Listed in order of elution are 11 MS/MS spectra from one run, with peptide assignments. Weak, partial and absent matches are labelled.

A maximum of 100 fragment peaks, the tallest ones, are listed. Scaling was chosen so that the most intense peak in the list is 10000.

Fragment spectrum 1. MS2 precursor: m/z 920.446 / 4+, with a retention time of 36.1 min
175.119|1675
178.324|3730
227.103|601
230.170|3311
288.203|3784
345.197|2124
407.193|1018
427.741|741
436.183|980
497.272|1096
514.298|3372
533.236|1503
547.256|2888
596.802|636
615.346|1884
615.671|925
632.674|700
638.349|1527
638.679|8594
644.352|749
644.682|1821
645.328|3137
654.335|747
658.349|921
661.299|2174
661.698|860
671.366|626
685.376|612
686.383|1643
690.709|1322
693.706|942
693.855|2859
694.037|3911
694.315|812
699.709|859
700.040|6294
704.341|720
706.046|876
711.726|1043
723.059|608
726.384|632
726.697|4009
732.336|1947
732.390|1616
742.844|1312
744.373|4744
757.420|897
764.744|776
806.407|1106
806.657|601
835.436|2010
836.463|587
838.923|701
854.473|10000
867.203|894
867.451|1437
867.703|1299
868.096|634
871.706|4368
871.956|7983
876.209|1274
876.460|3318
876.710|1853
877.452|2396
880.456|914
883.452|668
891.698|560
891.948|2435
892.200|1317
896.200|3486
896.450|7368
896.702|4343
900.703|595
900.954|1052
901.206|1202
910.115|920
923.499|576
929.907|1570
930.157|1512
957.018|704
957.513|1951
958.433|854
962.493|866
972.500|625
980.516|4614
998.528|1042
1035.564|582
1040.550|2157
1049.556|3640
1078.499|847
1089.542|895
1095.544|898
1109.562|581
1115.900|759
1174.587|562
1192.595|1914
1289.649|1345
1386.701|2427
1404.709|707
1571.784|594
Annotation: 854.473 [y(8)], 980.516 [y(10)-H3PO4], 288.203 [y(2)], 514.298 [y(4)], 230.170 [tag ion], 645.328 [y(13)-H3PO4^2], 693.855 [y(14)-H3PO4^2], 1386.701 [y(14)-H3PO4], 345.197 [b(1)], 1192.595 [y(12)-H3PO4], 615.346 [y(5)], 175.119 [y(1)], 686.383 [y(6)], 1289.649 [y(13)-H3PO4], 742.844 [y(14)^2], 497.272 [y(4)-NH3], 407.193 [internal PPPD], 1095.544 [y(11)-H3PO4], 757.420 [y(7)], 1089.542 [b(14)-NH3^2], 962.493 [b(11)^2], 1078.499 [y(10)], 694.315 [y(13)^2], 427.741 [y(8)^2], 957.018 [b(12)-H3PO4^2], 596.802 [y(12)-H3PO4^2], 836.463 [y(8)-H2O], 923.499 [y(9)-H3PO4]
Best match: (+229.16)-N(+0.98)S(+79.97)DNAPEK(+229.16)GNK(+229.16)SPSPPPDGS(+79.97)PAATPEIR - strong, 85% or anything else - very weak, 15%
Calculated monoisotopic mass: 3677.7584 Da | Bonds covered: 12 of 27 | Protein: Bridging integrator 1 (Bin1, A0AAQ4VMS1) | Protein positions: 269-296 | Measured neutral mass: 3677.755 Da

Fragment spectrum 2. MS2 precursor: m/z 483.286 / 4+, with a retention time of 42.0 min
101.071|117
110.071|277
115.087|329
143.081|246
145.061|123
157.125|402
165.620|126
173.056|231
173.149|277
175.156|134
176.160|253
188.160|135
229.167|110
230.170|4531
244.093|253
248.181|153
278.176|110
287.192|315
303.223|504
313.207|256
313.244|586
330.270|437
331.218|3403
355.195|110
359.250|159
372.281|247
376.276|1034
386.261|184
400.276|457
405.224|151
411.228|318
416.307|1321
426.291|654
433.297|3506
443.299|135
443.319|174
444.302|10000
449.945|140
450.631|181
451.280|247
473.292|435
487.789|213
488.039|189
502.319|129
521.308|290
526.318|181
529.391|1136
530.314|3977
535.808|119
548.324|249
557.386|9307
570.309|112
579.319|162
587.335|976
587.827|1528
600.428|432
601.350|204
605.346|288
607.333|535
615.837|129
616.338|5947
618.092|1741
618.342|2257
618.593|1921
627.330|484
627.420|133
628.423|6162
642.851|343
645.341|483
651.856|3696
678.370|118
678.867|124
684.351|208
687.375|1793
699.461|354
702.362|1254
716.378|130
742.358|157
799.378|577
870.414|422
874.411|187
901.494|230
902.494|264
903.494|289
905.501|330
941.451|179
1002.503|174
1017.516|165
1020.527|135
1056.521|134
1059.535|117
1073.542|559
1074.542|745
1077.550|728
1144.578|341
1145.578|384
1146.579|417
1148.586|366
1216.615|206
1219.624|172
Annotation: no ion series assigned
Best match: no peptide assigned
Measured neutral mass: 1929.115 Da

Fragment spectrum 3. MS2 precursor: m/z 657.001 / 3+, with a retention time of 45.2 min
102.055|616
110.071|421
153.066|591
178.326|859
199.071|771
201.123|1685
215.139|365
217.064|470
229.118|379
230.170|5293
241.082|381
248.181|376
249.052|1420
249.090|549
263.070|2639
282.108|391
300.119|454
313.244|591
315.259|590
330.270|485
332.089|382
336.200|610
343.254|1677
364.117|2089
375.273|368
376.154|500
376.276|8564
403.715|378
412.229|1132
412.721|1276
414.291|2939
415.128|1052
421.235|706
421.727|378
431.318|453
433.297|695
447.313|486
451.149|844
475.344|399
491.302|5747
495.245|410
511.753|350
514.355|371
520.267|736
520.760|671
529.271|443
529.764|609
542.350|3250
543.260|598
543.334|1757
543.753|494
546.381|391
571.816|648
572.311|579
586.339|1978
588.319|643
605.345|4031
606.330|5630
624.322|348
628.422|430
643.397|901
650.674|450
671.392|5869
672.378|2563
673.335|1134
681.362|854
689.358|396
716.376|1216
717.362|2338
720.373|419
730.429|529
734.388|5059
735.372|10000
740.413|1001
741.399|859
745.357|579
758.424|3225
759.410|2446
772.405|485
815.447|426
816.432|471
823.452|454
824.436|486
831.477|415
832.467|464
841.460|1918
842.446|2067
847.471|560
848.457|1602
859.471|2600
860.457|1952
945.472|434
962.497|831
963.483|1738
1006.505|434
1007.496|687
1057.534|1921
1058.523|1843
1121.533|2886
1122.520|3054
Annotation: 735.372 [y(4)], 376.276 [y(1)], 671.392 [b(4)], 491.302 [y(2)], 606.330 [y(3)], 230.170 [tag ion], 542.350 [b(3)], 758.424 [b(5)], 414.291 [b(2)], 1121.533 [b(8)], 263.070 [internal M(+15.99)D], 859.471 [b(6)], 717.362 [y(4)-H2O], 364.117 [internal TM(+15.99)D], 842.446 [b(6)-NH3], 1057.534 [b(8)-CH4SO], 841.460 [b(6)-H2O], 963.483 [y(6)], 201.123 [internal DI-CO], 343.254 [b(1)], 848.457 [y(5)], 740.413 [b(5)-H2O], 643.397 [a(4)], 741.399 [b(5)-NH3], 451.149 [internal STM(+15.99)D], 588.319 [y(3)-H2O], 102.055 [imm(E)], 315.259 [a(1)], 249.090 [internal TM(+15.99)], 730.429 [a(5)], 376.154 [internal M(+15.99)DI], 1006.505 [b(7)], 945.472 [y(6)-H2O], 831.477 [a(6)], 229.118 [internal DI], 514.355 [a(3)]
Best match: (+229.16)-LAQESTM(+15.99)DIEN(+0.98)DK(+229.16) - weak, 55% or (+229.16)-LAQESTM(+15.99)DIENDK(+229.16) via the M+1 peak - very weak, 35%
The 1 Da shift has two readings: isotope or deamidation.
Measured neutral mass: 1967.981 Da

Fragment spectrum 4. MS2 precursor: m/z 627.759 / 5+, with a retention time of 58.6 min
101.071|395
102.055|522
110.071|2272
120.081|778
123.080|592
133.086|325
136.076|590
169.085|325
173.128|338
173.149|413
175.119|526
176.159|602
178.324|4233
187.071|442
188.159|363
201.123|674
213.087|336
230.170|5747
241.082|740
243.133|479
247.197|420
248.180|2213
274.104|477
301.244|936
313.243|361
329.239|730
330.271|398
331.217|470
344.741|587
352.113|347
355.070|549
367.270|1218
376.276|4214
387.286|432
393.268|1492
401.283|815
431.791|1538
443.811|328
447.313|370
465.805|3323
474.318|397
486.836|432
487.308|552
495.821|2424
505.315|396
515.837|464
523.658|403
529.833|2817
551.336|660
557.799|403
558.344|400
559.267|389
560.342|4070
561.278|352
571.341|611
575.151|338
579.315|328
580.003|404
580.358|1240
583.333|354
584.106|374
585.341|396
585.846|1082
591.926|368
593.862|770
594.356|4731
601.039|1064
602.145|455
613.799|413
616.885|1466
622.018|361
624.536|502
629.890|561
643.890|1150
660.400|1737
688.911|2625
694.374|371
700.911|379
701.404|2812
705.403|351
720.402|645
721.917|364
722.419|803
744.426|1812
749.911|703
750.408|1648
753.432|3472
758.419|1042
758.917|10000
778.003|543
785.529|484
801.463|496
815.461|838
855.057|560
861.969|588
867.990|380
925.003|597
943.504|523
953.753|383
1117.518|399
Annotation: 758.917 [b(9)^2], 230.170 [tag ion], 594.356 [b(6)^2], 376.276 [y(1)], 560.342 [y(5)^2], 753.432 [y(9)^2], 465.805 [b(4)^2], 529.833 [b(5)^2], 701.404 [b(8)^2], 688.911 [y(8)^2], 495.821 [y(4)^2], 744.426 [y(9)-H2O^2], 660.400 [y(7)^2], 750.408 [b(9)-NH3^2], 431.791 [y(3)^2], 616.885 [y(6)^2], 367.270 [y(2)^2], 643.890 [b(7)^2], 585.846 [b(6)-NH3^2], 815.461 [b(10)^2], 401.283 [b(3)^2], 749.911 [b(9)-H2O^2], 201.123 [internal SL], 551.336 [y(5)-H2O^2], 925.003 [y(12)^2], 344.741 [b(2)^2], 487.308 [y(4)-NH3^2], 102.055 [imm(E)], 801.463 [y(10)-NH3^2], 243.133 [internal LE], 274.104 [internal EGS], 331.217 [b(1)], 187.071 [internal EG], 101.071 [imm(Q)], 173.128 [internal SL-CO]
Best match: (+229.16)-TK(+229.16)LEQQ(+0.98)VDDLEGSLEQEK(+229.16)K(+229.16) - strong, 95%
Calculated monoisotopic mass: 3133.7530 Da | Bonds covered: 18 of 18 | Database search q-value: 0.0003 | Measured neutral mass: 3133.759 Da

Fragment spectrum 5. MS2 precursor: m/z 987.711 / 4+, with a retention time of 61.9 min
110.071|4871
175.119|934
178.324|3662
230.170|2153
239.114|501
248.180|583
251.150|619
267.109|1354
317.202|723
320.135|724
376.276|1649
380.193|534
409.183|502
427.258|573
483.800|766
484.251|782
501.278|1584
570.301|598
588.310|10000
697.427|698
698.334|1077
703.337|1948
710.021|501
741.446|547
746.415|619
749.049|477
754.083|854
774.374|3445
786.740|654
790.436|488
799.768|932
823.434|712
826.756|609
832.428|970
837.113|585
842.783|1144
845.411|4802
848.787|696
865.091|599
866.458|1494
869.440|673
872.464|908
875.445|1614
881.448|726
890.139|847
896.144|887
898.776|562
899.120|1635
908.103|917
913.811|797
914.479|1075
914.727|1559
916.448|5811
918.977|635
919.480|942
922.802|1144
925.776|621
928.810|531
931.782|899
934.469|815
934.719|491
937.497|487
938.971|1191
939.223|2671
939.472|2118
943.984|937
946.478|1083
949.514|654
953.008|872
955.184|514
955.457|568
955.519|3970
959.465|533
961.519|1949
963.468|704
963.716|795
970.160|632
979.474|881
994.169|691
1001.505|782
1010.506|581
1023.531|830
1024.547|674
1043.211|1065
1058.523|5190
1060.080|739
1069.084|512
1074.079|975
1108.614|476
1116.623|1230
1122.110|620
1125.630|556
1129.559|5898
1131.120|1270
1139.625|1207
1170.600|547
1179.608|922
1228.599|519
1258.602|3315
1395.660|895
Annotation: 588.310 [y(6)], 1129.559 [y(13)], 916.448 [y(10)], 1058.523 [y(12)], 110.071 [imm(H)], 845.411 [y(9)], 774.374 [y(8)], 1258.602 [y(14)], 230.170 [tag ion], 703.337 [y(7)], 501.278 [y(5)], 267.109 [internal HE], 698.334 [y(15)^2], 175.119 [y(1)], 1395.660 [y(15)], 484.251 [y(5)-NH3], 483.800 [b(7)-H3PO4^2], 317.202 [b(1)], 697.427 [b(11)-H3PO4^2], 746.415 [b(11)^2], 251.150 [internal LH], 570.301 [y(6)-H2O], 427.258 [b(6)-H3PO4^2], 380.193 [internal LHE], 409.183 [internal HEAA], 239.114 [internal HE-CO]
Best match: (+229.16)-SPLRTS(+79.97)LASLRSEQS(+79.97)NGS(+79.97)VLHEAAAAAADSPAGTR - very weak, 15% or (+229.16)-S(+79.97)PLRTSLASLRSEQS(+79.97)NGS(+79.97)VLHEAAAAAADSPAGTR - very weak, 10% or (+229.16)-SPLRT(+79.97)SLASLRSEQS(+79.97)NGS(+79.97)VLHEAAAAAADSPAGTR - very weak, 10% or (+229.16)-SPLRTS(+79.97)LASLRS(+79.97)EQSNGS(+79.97)VLHEAAAAAADSPAGTR - very weak, 10% or anything else - weak, 55%
Too few site-determining ions to place the modification firmly.
Measured neutral mass: 3946.815 Da

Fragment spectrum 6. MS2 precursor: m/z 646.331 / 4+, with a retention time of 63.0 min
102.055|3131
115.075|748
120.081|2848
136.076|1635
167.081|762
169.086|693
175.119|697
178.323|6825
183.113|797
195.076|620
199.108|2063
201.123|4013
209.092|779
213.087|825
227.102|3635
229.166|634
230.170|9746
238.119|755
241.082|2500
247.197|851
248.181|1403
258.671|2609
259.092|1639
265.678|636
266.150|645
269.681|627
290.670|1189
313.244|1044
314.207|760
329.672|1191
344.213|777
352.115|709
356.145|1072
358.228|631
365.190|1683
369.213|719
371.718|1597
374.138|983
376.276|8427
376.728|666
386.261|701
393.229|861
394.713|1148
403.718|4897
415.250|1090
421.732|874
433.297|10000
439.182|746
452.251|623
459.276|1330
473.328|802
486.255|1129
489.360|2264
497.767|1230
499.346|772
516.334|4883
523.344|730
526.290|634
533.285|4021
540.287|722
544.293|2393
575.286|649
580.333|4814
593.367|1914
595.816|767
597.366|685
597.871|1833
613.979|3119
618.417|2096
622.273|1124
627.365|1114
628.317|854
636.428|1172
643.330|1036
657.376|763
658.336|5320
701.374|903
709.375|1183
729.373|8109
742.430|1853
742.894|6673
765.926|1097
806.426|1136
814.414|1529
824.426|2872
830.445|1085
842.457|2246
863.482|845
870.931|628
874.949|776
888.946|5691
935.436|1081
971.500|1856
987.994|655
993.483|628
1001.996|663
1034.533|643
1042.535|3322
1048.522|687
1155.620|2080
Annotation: 433.297 [y(2)], 230.170 [tag ion], 376.276 [y(1)], 729.373 [b(5)], 742.894 [b(11)^2], 888.946 [b(13)^2], 658.336 [b(4)], 403.718 [y(5)^2], 516.334 [y(3)-CH4SO], 580.333 [y(3)], 227.102 [internal EP], 1042.535 [b(8)], 102.055 [imm(E)], 824.426 [b(12)^2], 258.671 [y(3)-CH4SO^2], 544.293 [b(3)], 842.457 [b(6)], 1155.620 [b(9)], 199.108 [internal EP-CO], 971.500 [b(7)], 742.430 [y(5)-CH4SO], 136.076 [imm(Y)], 371.718 [y(5)-CH4SO^2], 290.670 [y(3)^2], 709.375 [y(4)], 394.713 [y(5)-H2O^2], 806.426 [y(5)], 622.273 [internal K(+72.02)EYE], 415.250 [b(2)], 356.145 [internal EPE], 374.138 [internal PEM(+15.99)], 701.374 [a(5)], 209.092 [internal EP-H2O], 344.213 [b(1)], 314.207 [internal LK(+72.02)], 1001.996 [b(15)^2], 1034.533 [y(7)-CH4SO], 870.931 [y(12)^2], 993.483 [b(15)-NH3^2]
Best match: (+229.16)-NAENAIEALK(+72.02)EYEPEM(+15.99)GK(+229.16) - weak, 50% or anything else - weak, 50%
Measured neutral mass: 2581.295 Da

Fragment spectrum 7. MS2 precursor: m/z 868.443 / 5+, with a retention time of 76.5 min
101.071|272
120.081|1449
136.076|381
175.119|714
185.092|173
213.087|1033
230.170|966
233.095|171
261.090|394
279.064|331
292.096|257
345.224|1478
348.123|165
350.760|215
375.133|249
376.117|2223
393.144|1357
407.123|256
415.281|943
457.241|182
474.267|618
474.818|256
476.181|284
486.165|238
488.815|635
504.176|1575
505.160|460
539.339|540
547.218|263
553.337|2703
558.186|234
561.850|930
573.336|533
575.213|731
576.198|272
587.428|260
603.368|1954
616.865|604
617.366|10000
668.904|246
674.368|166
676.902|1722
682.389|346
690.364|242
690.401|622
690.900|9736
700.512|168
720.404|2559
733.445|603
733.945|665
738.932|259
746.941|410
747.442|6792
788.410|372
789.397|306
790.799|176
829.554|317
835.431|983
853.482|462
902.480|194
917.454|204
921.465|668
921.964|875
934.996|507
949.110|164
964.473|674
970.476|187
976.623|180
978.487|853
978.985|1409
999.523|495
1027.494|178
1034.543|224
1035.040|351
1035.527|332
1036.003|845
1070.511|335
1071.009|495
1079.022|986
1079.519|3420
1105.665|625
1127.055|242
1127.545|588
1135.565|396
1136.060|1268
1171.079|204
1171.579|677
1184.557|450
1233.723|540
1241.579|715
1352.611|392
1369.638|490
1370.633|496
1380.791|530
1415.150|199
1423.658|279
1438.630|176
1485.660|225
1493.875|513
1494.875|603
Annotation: 617.366 [b(6)^2], 690.900 [b(7)^2], 747.442 [b(8)^2], 1079.519 [y(17)^2], 553.337 [b(5)^2], 720.404 [y(6)], 345.224 [y(3)], 120.081 [imm(F)], 978.985 [y(15)^2+i], 1136.060 [y(18)^2], 835.431 [y(7)], 230.170 [tag ion], 415.281 [b(3)^2], 921.964 [y(14)^2+i], 978.487 [y(15)^2], 1036.003 [y(16)^2], 1241.579 [y(11)], 175.119 [y(1)], 1171.579 [y(19)^2], 964.473 [y(8)], 921.465 [y(14)^2], 488.815 [b(4)^2], 1105.665 [b(5)], 474.267 [y(4)], 1494.875 [b(8)+i], 1127.545 [y(9)], 1233.723 [b(6)], 573.336 [y(5)], 1380.791 [b(7)], 1493.875 [b(8)], 1370.633 [y(12)+i], 1071.009 [y(17)-NH3^2], 1369.638 [y(12)], 1184.557 [y(10)], 1352.611 [y(12)-NH3], 136.076 [imm(Y)], 682.389 [b(7)-NH3^2], 1070.511 [y(17)-H2O^2], 829.554 [b(3)], 101.071 [imm(Q)], 587.428 [b(1)], 738.932 [b(8)-NH3^2], 1127.055 [y(18)-H2O^2], 350.760 [b(2)^2], 457.241 [y(4)-NH3], 976.623 [b(4)], 1027.494 [y(16)-NH3^2], 700.512 [b(2)], 674.368 [internal SN(+0.98)NK(+229.16)], 949.110 [y(23)^3]
Best match: (+229.16)-K(+229.16)IEFEQFLPM(+15.99)MQAISN(+0.98)NK(+229.16)DQGGYEDFVEGLR - very weak, 35% or (+229.16)-K(+229.16)IEFEQFLPM(+15.99)MQ(+0.98)AISNNK(+229.16)DQGGYEDFVEGLR - very weak, 25% or (+229.16)-K(+229.16)IEFEQFLPM(+15.99)MQAISNN(+0.98)K(+229.16)DQGGYEDFVEGLR - very weak, 15% or (+229.16)-K(+229.16)IEFEQFLPM(+15.99)MQAISNNK(+229.16)DQ(+0.98)GGYEDFVEGLR - very weak, 10% or anything else - very weak, 15%
Too few site-determining ions to place the modification firmly.
Protein: Myosin light chain 1/3, skeletal muscle isoform (Myl1, P05977) | Protein positions: 101-131 | Measured neutral mass: 4337.179 Da

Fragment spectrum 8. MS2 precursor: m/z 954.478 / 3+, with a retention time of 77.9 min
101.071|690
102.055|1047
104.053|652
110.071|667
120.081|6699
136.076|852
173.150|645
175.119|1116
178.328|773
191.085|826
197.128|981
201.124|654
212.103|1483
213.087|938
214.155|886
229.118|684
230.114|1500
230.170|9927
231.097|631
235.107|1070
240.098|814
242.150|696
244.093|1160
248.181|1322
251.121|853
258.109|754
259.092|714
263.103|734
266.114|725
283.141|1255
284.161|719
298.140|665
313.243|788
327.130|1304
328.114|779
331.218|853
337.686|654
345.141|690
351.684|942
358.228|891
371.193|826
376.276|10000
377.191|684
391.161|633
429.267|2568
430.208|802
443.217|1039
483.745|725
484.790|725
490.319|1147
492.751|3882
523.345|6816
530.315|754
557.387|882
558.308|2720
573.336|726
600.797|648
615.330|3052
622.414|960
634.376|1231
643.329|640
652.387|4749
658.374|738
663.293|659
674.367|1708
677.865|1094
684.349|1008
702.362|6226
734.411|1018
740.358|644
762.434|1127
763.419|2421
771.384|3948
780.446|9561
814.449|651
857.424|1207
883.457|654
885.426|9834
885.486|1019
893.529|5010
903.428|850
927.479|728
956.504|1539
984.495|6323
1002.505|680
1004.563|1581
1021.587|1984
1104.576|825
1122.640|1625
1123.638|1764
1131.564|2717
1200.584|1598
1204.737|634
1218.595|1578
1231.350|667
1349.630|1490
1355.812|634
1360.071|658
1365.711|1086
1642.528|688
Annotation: no ion series assigned
Best match: no reliable match
Measured neutral mass: 2860.412 Da

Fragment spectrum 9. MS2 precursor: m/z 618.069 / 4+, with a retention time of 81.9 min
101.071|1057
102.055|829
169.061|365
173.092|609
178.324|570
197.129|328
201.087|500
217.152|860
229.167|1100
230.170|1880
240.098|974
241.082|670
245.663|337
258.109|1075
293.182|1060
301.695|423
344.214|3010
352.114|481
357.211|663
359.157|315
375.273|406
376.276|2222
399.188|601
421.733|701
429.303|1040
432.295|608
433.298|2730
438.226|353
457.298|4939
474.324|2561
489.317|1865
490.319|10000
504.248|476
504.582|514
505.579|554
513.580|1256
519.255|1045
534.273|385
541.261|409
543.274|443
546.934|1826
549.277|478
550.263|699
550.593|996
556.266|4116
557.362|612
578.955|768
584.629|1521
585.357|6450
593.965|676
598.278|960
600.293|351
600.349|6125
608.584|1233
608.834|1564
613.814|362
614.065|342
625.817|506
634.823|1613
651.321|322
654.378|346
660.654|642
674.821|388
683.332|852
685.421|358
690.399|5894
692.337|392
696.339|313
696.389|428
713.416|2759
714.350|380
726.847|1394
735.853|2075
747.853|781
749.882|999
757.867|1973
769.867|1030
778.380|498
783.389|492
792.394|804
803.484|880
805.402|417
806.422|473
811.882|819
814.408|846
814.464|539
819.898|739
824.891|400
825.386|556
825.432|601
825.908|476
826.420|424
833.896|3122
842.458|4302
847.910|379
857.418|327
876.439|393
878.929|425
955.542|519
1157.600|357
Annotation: no ion series assigned
Best match: unassigned
Measured neutral mass: 2468.247 Da

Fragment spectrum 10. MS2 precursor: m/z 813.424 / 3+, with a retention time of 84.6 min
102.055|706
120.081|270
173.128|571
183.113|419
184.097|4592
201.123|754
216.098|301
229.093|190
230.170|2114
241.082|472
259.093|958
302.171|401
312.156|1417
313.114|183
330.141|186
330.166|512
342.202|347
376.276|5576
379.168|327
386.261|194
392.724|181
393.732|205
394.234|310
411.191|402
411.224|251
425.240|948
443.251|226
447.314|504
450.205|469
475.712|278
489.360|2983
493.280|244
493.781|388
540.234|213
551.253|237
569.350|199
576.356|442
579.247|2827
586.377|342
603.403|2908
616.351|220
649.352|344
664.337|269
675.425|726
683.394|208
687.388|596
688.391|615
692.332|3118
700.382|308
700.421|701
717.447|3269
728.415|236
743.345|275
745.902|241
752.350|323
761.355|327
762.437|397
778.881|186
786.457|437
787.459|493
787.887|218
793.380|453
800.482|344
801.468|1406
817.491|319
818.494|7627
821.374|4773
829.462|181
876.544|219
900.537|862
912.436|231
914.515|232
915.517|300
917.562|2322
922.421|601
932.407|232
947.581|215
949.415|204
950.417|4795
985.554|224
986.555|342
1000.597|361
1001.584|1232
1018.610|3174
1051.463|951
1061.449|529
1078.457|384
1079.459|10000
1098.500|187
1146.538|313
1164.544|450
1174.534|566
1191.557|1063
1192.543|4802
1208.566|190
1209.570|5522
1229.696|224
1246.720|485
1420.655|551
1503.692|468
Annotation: 1079.459 [b(7)], 818.494 [y(5)], 376.276 [y(1)], 1192.543 [b(8)], 950.417 [b(6)], 821.374 [b(5)], 717.447 [y(4)], 1018.610 [y(7)], 692.332 [b(4)], 489.360 [y(2)], 603.403 [y(3)], 579.247 [b(3)], 917.562 [y(6)], 230.170 [tag ion], 312.156 [internal K(+100.02)T-H2O], 801.468 [y(5)-NH3], 1001.584 [y(7)-NH3], 259.093 [internal EE], 1051.463 [a(7)], 425.240 [internal LK(+100.02)T-H2O], 900.537 [y(6)-NH3], 201.123 [internal TV], 102.055 [imm(E)], 700.421 [y(4)-NH3], 922.421 [a(6)], 173.128 [internal TV-CO], 1174.534 [b(8)-H2O], 1420.655 [b(9)], 1061.449 [b(7)-H2O], 330.166 [internal K(+100.02)T], 1246.720 [y(8)], 241.082 [internal EE-H2O], 450.205 [b(2)], 1503.692 [b(10)-H2O], 793.380 [a(5)], 1164.544 [a(8)], 183.113 [internal TV-H2O], 302.171 [internal TVT], 1000.597 [y(7)-H2O], 342.202 [internal LK(+100.02)], 800.482 [y(5)-H2O], 586.377 [y(3)-NH3], 379.168 [b(1)], 761.355 [b(10)^2], 752.350 [b(10)-H2O^2], 216.098 [internal TN], 664.337 [a(4)], 551.253 [a(3)], 932.407 [b(6)-H2O], 443.251 [internal LK(+100.02)T], 1229.696 [y(8)-NH3], 229.093 [internal NN], 330.141 [internal TNN]
Best match: (+229.16)-C(+45.99)AELEEELK(+100.02)TVTNNLK(+229.16) - strong, 90%
Calculated monoisotopic mass: 2437.2486 Da | Bonds covered: 15 of 15 | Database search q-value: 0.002 | Protein: Tropomyosin alpha-1 chain (Tpm1, P58771) | Protein positions: 190-205 | Measured neutral mass: 2437.250 Da

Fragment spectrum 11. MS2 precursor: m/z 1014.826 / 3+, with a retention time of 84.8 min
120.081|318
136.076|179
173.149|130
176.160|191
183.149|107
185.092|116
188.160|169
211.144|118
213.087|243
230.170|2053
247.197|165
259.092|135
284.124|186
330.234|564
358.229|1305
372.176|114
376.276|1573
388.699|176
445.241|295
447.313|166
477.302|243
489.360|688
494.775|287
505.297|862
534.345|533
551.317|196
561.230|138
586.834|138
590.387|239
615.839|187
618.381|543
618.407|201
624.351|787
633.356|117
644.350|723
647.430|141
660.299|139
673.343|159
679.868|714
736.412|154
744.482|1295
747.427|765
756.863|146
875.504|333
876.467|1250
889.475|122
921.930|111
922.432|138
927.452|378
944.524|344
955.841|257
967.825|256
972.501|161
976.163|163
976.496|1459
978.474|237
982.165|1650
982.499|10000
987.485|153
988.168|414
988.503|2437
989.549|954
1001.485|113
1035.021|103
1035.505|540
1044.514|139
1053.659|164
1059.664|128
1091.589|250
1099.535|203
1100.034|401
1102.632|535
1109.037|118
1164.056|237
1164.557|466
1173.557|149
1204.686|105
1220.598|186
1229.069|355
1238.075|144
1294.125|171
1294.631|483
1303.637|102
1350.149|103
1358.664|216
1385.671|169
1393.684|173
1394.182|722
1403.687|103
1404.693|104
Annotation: 230.170 [tag ion], 982.165 [parent-H3PO4^3], 376.276 [y(1)], 358.229 [b(1)], 876.467 [b(5)], 989.549 [b(6)], 505.297 [b(2)], 624.351 [y(8)-H2O^2], 747.427 [b(4)], 489.360 [y(2)], 330.234 [a(1)], 618.381 [b(3)], 1035.505 [b(15)-H3PO4^2], 1102.632 [b(7)], 1294.631 [y(19)-H3PO4^2+i], 1164.557 [b(17)-H3PO4^2+i], 1100.034 [b(16)-H3PO4^2+i], 944.524 [y(6)-H2O], 875.504 [y(5)], 120.081 [imm(F)], 1091.589 [y(7)-H2O], 477.302 [a(2)], 590.387 [a(3)], 978.474 [y(14)-H3PO4^2], 1164.056 [b(17)-H3PO4^2], 1099.535 [b(16)-H3PO4^2], 618.407 [y(3)], 1220.598 [y(18)-H3PO4^2], 1294.125 [y(19)-H3PO4^2], 922.432 [y(13)-H3PO4^2+i], 633.356 [y(8)^2], 372.176 [internal LEE], 921.930 [y(13)-H3PO4^2], 1035.021 [y(15)-H3PO4^2]
Best match: (+229.16)-QFLEELLTT(+79.97)Q(+0.98)C(+45.99)DRFSQEEIK(+229.16) - strong, 85% or anything else - very weak, 15%
Calculated monoisotopic mass: 3041.4533 Da | Bonds covered: 12 of 19 | Measured neutral mass: 3041.456 Da

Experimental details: The sample was sourced from Mus musculus. Conditions of this sample: strain: C57BL/6J; material: quadriceps muscle; extract: TiO2 phosphopeptide enrichment (acetyl-lysine flow-through); sex: male; mixed groups: young, aged, aged + Corylin, pooled reference. Digestion enzyme: trypsin. For these measurements the instrument was Orbitrap Fusion Lumos.